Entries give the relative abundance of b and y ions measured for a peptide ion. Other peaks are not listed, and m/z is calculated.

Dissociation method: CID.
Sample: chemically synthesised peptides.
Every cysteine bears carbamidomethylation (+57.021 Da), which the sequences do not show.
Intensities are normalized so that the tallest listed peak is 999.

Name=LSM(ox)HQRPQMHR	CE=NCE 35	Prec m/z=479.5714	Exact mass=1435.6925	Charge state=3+
m/z (Th)  Abund  label
175.119  200  y_1+
201.123  96  b_2+
222.113  6  y_3++
243.112  6  b_4++
286.142  31  y_4++
312.178  20  y_2+
334.668  21  y_5++
348.159  206  b_3+
385.192  74  b_6++
412.719  999  y_6++
433.719  58  b_7++
443.218  108  y_3+
485.218  21  b_4+
497.748  60  b_8++
545.278  74  y_8++
563.268  89  b_9++
618.795  705  y_9++
631.798  284  b_10++
662.312  726  y_10++
668.330  21  y_5+
769.377  4  b_6+

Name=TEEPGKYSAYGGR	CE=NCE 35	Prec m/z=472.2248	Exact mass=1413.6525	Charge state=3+
m/z (Th)  Abund  label
145.085  1  y_3++
175.119  6  y_1+
226.616  50  y_4++
231.098  366  b_2+
232.140  44  y_2+
262.135  14  y_5++
289.162  137  y_3+
305.651  9  y_6++
360.140  229  b_3+
387.182  24  y_7++
403.190  9  b_7++
446.706  35  b_8++
451.230  17  y_8++
452.225  190  y_4+
457.193  7  b_4+
479.741  19  y_9++
482.225  22  b_9++
514.214  6  b_5+
523.262  64  y_5+
528.267  868  y_10++
563.756  41  b_10++
592.788  999  y_11++
610.294  28  y_6+
620.778  1  b_12++
642.309  12  b_6+
657.310  32  y_12++
773.358  18  y_7+
805.373  11  b_7+
892.405  7  b_8+
901.453  1  y_8+
958.474  1  y_9+
963.442  28  b_9+
1055.527  1  y_10+

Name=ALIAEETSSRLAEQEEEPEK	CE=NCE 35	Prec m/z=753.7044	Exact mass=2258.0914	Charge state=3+
m/z (Th)  Abund  label
276.155  25  y_2+
298.213  88  b_3+
316.150  23  y_5++
369.250  88  b_4+
373.208  631  y_3+
444.701  80  y_7++
498.292  102  b_5+
502.251  492  y_4+
509.222  104  y_8++
529.777  404  b_10++
544.741  90  y_9++
586.320  323  b_11++
601.283  32  y_10++
621.838  711  b_12++
627.335  139  b_6+
631.293  515  y_5+
679.333  81  y_11++
686.359  699  b_13++
722.849  263  y_12++
728.383  107  b_7+
760.336  93  y_6+
766.365  125  y_13++
814.910  364  b_15++
815.415  640  b_8+
816.889  285  y_14++
879.431  502  b_16++
881.411  297  y_15++
888.395  315  y_7+
902.447  43  b_9+
981.450  999  y_17++
992.479  45  b_18++
1017.437  461  y_8+
1037.992  958  y_18++
1057.000  103  b_19++
1058.548  306  b_10+
1088.474  230  y_9+
1171.632  196  b_11+
1201.558  99  y_10+
1242.669  293  b_12+
1371.711  188  b_13+
1499.770  70  b_14+
1628.813  20  b_15+
1632.771  5  y_14+
1757.855  5  b_16+

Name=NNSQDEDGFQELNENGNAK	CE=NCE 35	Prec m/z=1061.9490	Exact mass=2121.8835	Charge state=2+
m/z (Th)  Abund  label
316.125  13  b_3+
332.193  12  y_3+
389.214  113  y_4+
444.184  42  b_4+
494.738  4  y_9++
503.257  249  y_5+
559.211  100  b_5+
632.300  256  y_6+
632.302  256  y_11++
688.253  62  b_6+
718.326  3  y_13++
746.343  999  y_7+
803.280  254  b_7+
840.361  41  y_15++
859.427  615  y_8+
860.302  222  b_8+
904.390  99  y_16++
947.906  502  y_17++
988.469  861  y_9+
1004.928  73  y_18++
1007.370  178  b_9+
1116.528  606  y_10+
1135.429  209  b_10+
1263.596  246  y_11+
1264.471  341  b_11+
1320.618  707  y_12+
1377.555  316  b_12+
1435.645  411  y_13+
1491.598  132  b_13+
1564.687  242  y_14+
1620.641  145  b_14+
1679.714  245  y_15+
1734.684  83  b_15+
1791.705  48  b_16+
1807.773  57  y_16+
1894.805  27  y_17+
1905.748  35  b_17+

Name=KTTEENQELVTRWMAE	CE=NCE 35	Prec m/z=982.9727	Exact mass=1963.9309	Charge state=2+
m/z (Th)  Abund  label
331.198  10  b_3+
350.138  29  y_3+
460.240  60  b_4+
480.717  5  b_8++
503.263  14  y_8++
536.217  59  y_4+
537.259  26  b_9++
589.283  83  b_5+
637.317  19  b_11++
692.318  388  y_5+
703.326  97  b_6+
715.368  189  b_12++
753.356  46  y_12++
793.366  875  y_6+
808.407  296  b_13++
831.384  84  b_7+
868.401  55  y_14++
873.928  999  b_14++
892.435  730  y_7+
909.446  981  b_15++
918.925  439  y_15++
960.427  392  b_8+
1005.519  494  y_8+
1073.511  224  b_9+
1134.561  339  y_9+
1172.579  398  b_10+
1262.620  197  y_10+
1273.627  109  b_11+
1376.663  401  y_11+
1429.728  198  b_12+
1505.705  229  y_12+
1615.807  27  b_13+
1634.748  103  y_13+
1735.796  160  y_14+
1746.848  8  b_14+
1817.885  5  b_15+
1836.843  145  y_15+

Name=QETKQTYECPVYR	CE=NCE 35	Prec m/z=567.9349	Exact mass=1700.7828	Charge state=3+
m/z (Th)  Abund  label
175.119  68  y_1+
219.129  20  y_3++
244.129  106  b_4++
258.108  34  b_2+
267.655  254  y_4++
308.158  19  b_5++
338.182  89  y_2+
347.671  192  y_5++
359.156  7  b_3+
412.192  127  y_6++
437.251  113  y_3+
440.214  277  b_7++
487.251  153  b_4+
504.735  281  b_8++
534.303  999  y_4+
544.247  172  y_8++
584.751  86  b_9++
672.324  36  y_10++
694.334  432  y_5+
716.357  37  b_6+
722.848  163  y_11++
764.343  23  b_12++
787.369  73  y_12++
823.377  271  y_6+
879.421  56  b_7+
986.440  18  y_7+
1008.463  29  b_8+
1168.494  5  b_9+

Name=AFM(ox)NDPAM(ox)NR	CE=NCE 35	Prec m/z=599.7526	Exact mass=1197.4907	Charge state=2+
m/z (Th)  Abund  label
175.119  15  y_1+
219.113  22  b_2+
289.162  184  y_2+
360.161  17  y_6++
366.148  168  b_3+
417.182  2  y_7++
436.197  131  y_3+
480.191  119  b_4+
490.700  999  y_8++
507.234  48  y_4+
564.234  147  y_9++
595.218  4  b_5+
604.287  177  y_5+
692.271  23  b_6+
719.314  241  y_6+
763.308  60  b_7+
833.357  538  y_7+
910.343  125  b_8+
980.392  117  y_8+
1024.386  49  b_9+

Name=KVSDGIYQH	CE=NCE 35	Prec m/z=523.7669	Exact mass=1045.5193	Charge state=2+
m/z (Th)  Abund  label
156.077  405  y_1+
228.171  104  b_2+
244.129  14  b_5++
284.135  66  y_2+
309.156  11  y_5++
315.203  44  b_3+
382.203  27  b_7++
410.185  56  y_7++
430.230  765  b_4+
446.232  66  b_8++
447.199  370  y_3+
459.719  68  y_8++
560.283  44  y_4+
600.335  280  b_6+
617.304  898  y_5+
732.331  147  y_6+
763.398  187  b_7+
819.363  999  y_7+
891.457  894  b_8+
918.432  527  y_8+

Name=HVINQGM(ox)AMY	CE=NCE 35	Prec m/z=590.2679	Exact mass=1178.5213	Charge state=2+
m/z (Th)  Abund  label
182.081  181  y_1+
237.135  54  b_2+
313.122  67  y_2+
325.174  5  b_6++
350.219  113  b_3+
384.159  45  y_3+
398.692  80  b_7++
434.211  330  b_8++
464.262  71  b_4+
499.731  999  b_9++
531.194  39  y_4+
649.342  45  b_6+
716.274  45  y_6+
796.377  83  b_7+
830.317  180  y_7+
867.414  243  b_8+
943.401  10  y_8+
998.455  266  b_9+
1042.470  5  y_9+

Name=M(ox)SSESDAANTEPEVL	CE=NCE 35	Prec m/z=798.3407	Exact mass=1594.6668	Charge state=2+
m/z (Th)  Abund  label
231.170  9  y_2+
235.075  3  b_2+
322.107  4  b_3+
360.213  2  y_3+
451.149  25  b_4+
457.266  671  y_4+
538.181  24  b_5+
586.308  169  y_5+
653.208  80  b_6+
687.356  97  y_6+
724.245  348  b_7+
795.283  5  b_8+
801.399  2  y_7+
872.436  117  y_8+
909.325  134  b_9+
943.473  42  y_9+
1010.373  248  b_10+
1058.500  24  y_10+
1139.416  999  b_11+
1145.532  34  y_11+
1236.469  5  b_12+
1274.575  6  y_12+
1361.607  2  y_13+
1365.511  102  b_13+
1464.579  8  b_14+